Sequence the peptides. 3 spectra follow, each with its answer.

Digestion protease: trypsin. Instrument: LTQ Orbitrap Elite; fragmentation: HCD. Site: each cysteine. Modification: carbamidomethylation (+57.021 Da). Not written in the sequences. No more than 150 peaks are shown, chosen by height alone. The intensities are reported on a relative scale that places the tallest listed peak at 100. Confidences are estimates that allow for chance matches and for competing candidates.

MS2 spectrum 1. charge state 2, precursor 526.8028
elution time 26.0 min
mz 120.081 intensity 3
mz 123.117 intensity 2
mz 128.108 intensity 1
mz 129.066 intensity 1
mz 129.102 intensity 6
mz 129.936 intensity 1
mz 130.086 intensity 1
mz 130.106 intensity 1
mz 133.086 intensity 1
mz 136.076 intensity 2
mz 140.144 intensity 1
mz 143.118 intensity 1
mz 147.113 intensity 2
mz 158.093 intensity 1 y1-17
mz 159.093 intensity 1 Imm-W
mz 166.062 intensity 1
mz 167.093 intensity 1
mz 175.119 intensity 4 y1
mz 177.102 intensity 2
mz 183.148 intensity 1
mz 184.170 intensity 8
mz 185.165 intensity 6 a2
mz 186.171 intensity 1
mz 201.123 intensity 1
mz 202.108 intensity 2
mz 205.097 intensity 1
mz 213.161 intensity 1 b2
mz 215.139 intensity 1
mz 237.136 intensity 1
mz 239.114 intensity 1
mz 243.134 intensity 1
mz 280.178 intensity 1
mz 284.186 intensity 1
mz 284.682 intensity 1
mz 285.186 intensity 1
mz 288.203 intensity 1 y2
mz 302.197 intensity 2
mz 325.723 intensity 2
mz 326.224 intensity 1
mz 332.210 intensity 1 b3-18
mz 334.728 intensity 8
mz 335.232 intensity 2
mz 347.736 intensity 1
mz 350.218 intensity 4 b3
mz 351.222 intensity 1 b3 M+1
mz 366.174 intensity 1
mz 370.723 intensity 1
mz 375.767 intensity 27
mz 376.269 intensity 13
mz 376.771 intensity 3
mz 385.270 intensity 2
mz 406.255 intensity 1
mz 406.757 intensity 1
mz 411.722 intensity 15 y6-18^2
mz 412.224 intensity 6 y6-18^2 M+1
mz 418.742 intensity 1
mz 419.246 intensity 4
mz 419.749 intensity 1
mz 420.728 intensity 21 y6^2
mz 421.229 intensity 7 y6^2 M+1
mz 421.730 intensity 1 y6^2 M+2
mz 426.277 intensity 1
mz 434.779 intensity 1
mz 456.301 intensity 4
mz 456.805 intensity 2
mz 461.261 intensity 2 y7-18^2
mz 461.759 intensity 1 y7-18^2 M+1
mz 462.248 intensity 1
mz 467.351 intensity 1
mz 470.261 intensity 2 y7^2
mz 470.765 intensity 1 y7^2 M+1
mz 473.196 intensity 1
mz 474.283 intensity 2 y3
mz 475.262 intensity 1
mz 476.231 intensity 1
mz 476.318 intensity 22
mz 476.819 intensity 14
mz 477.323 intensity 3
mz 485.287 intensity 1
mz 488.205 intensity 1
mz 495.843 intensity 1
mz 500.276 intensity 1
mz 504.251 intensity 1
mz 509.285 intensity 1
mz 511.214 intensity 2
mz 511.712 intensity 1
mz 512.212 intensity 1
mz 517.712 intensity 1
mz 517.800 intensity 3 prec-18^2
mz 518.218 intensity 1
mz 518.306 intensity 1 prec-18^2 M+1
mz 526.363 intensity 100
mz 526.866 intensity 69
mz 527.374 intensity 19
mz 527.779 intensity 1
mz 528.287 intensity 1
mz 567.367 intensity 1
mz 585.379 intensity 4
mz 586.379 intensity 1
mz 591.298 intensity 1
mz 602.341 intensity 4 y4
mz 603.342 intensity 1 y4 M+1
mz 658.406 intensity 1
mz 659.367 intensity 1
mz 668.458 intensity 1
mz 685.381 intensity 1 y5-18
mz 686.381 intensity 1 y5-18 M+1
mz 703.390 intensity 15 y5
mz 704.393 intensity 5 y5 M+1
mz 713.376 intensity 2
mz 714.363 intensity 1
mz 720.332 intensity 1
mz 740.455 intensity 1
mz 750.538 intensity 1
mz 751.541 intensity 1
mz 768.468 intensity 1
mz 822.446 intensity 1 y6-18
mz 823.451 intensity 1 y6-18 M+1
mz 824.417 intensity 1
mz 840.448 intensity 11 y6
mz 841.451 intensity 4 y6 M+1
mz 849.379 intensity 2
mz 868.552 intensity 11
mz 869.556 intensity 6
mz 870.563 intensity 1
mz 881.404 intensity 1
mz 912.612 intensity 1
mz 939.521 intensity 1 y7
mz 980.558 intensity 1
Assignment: LVHTQWLR
Probability: 99%
Lower-ranked matches: none
Intensity explained: 24%

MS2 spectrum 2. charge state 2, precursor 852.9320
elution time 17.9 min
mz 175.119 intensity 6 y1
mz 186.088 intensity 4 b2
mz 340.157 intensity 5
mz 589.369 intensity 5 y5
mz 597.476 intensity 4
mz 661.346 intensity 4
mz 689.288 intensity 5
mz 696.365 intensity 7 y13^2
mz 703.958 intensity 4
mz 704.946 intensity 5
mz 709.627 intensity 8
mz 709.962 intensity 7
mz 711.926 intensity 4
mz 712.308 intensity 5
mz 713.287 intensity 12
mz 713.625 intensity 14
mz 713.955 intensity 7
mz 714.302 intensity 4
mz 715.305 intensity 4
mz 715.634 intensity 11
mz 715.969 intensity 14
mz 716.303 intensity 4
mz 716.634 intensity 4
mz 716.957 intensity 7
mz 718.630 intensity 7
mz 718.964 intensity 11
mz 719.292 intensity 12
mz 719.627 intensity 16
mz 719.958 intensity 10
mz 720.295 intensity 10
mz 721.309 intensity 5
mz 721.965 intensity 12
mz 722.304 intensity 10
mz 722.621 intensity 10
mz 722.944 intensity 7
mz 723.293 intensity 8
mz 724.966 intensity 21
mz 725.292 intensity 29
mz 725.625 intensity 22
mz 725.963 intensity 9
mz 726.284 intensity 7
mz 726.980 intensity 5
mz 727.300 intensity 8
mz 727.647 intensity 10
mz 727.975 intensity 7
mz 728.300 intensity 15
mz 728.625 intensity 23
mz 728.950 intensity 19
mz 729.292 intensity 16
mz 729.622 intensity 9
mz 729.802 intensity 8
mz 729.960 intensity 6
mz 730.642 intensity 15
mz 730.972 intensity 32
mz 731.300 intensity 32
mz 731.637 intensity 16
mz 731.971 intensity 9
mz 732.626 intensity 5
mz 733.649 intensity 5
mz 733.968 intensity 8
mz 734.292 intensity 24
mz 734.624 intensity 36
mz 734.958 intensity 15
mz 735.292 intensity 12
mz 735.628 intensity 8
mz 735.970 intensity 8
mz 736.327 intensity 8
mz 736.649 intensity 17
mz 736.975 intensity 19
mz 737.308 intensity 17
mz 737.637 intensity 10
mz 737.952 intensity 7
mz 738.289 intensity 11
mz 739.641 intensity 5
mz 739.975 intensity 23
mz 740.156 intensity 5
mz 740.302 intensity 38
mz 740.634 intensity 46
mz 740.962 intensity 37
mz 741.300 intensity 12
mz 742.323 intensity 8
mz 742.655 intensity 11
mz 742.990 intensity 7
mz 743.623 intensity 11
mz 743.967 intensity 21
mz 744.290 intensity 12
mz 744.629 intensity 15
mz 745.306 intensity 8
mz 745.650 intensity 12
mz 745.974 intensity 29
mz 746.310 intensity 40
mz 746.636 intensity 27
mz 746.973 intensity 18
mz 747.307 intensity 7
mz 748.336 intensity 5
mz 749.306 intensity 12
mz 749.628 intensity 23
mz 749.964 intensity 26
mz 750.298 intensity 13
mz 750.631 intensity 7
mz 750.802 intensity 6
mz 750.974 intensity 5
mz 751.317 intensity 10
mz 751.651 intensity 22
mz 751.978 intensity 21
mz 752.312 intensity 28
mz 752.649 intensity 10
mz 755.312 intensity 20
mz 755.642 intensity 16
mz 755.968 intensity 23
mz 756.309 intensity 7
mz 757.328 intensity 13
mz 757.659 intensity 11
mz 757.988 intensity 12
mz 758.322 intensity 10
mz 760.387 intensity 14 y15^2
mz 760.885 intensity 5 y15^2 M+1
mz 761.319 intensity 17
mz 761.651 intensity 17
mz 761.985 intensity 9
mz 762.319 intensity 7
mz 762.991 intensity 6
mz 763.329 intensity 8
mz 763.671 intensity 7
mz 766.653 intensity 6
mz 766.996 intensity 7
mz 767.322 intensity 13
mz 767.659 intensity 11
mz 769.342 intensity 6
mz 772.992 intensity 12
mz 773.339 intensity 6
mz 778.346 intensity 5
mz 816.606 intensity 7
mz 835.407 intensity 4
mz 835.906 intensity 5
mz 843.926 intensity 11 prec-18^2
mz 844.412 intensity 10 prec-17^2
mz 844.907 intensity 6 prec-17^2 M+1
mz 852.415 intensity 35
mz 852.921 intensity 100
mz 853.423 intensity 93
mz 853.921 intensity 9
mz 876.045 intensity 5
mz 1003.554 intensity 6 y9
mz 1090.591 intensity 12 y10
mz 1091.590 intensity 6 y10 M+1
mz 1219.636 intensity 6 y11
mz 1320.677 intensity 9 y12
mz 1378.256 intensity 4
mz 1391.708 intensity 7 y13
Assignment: GQGAATESGNKDTSLIR
Probability: 90%
Lower-ranked matches: none
Intensity explained: 6%

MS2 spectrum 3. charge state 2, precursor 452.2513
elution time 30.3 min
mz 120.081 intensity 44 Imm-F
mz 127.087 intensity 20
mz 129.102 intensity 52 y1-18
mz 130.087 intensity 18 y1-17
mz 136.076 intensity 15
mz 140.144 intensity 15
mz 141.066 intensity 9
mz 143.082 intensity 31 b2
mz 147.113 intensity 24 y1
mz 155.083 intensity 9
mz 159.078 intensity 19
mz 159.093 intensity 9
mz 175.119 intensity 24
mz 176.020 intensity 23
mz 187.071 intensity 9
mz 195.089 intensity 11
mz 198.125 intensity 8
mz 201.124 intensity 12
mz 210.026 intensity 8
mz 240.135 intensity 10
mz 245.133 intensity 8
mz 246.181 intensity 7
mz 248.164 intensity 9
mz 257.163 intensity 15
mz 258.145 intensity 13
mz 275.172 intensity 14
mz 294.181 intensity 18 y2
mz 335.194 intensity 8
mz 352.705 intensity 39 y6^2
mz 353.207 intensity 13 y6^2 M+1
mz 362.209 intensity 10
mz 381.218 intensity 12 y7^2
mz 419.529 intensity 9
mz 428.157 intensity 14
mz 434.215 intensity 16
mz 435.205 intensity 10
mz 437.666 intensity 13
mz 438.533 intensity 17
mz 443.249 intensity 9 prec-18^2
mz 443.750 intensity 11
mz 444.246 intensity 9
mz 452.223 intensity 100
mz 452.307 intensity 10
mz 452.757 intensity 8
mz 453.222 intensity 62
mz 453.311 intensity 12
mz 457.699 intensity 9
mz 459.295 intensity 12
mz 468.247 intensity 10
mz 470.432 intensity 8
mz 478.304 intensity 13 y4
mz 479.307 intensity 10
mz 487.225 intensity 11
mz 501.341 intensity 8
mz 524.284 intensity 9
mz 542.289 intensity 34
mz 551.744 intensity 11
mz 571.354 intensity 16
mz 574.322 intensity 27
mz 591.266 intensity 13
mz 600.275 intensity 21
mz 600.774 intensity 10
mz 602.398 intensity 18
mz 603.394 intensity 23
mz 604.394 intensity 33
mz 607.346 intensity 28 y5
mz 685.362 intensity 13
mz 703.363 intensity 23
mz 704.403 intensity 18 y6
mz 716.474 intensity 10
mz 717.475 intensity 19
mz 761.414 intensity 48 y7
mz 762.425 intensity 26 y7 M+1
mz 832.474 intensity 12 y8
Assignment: AAGPEAIFK
Probability: 99%
Lower-ranked matches: none
Intensity explained: 30%